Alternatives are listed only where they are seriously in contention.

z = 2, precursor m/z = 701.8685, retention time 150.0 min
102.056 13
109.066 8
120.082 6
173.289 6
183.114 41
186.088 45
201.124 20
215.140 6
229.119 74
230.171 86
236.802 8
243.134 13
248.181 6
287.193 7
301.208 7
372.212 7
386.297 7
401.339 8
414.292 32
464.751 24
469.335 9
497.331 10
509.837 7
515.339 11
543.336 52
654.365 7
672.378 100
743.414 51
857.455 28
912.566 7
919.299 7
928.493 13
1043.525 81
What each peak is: 301.208 b1, 414.292 b2, 543.336 b3, 672.378 b4, 743.414 b5, 857.455 b6, 928.493 b7, 1043.525 b8, 229.119 y2-H2O, 654.365 b4-H2O, 386.297 a2, 515.339 a3, 186.088 int(AN), 215.140 int(LE-CO), 243.134 int(LE), 102.056 immonium E, 230.171 whole tag
Top hit: [TMT6plex]-ALEEANADLEV
Estimated confidence: 99%
Modified residues: a TMT 6/10/11-plex tag on the N-terminus; Molecular formula: C57[13C]4H100N13[15N]O23; Calculated monoisotopic mass: 1401.7190 Da; Matched intensity: 77%; Measured neutral mass: 1401.722 Da; Cleavage: one end was not made by the enzyme; Order not fixed by the main ion series: L9-V11

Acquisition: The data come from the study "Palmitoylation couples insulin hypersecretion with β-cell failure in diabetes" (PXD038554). The biological source of the sample is Mus musculus. Experimental condition: material: pancreatic islets; extract: acyl-RAC palmitoylated protein enrichment. The protein sample was treated with trypsin for digestion. The instrument was Q Exactive HF.